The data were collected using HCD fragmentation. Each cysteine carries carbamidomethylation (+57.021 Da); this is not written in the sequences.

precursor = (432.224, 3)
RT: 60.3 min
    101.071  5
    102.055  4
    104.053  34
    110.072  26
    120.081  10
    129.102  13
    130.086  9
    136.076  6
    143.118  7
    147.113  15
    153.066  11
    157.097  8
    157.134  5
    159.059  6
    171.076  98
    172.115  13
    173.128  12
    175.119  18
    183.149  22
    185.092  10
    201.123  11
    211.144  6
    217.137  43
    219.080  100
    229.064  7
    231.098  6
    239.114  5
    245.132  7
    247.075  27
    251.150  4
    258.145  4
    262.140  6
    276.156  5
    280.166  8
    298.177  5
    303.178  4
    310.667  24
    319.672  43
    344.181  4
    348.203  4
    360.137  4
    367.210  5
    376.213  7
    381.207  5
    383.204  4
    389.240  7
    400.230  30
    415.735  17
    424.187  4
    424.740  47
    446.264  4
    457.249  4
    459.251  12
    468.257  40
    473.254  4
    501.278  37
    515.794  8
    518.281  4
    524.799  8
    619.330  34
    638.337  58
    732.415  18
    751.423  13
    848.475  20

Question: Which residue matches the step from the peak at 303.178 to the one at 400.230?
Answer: A residue mass of 97.053, that of proline (P), matches the observed gap of 97.052.

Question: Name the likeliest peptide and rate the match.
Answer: DMLSPIHTPQR
Match probability: 99%

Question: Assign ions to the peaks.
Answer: imm(Q) 101.071, imm(M) 104.053, imm(H) 110.072, internal SP-CO 157.097, internal LS-CO 173.128, y1 175.119, internal PI-CO 183.149, internal SP 185.092, internal LS 201.123, internal PI 211.144, internal ML-CO 217.137, a2 219.080, b2-H2O 229.064, internal HT 239.114, internal ML 245.132, b2 247.075, internal IH 251.150, internal LSP-H2O 280.166, internal LSP 298.177, y2 303.178, y5-H2O(2+) 310.667, y5(2+) 319.672, internal PIH 348.203, y6-H2O(2+) 367.210, y6(2+) 376.213, y3-NH3 383.204, y3 400.230, y7-H2O(2+) 415.735, y7(2+) 424.740, y8-H2O(2+) 459.251, y8(2+) 468.257, y4 501.278, y9-H2O(2+) 515.794, y9(2+) 524.799, y5 638.337, y6 751.423, y7 848.475

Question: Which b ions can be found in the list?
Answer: b2.

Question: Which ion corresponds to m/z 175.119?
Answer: Peak at m/z 175.119, assigned y1: the last residue (R), charge 1+.

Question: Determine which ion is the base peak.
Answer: That's a2 at m/z 219.080, in other words the first 2 residues (DM), charge 1+, minus CO.

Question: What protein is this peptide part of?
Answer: Target of Myb1 membrane trafficking protein (TOM1, O60784), residues 157 to 167.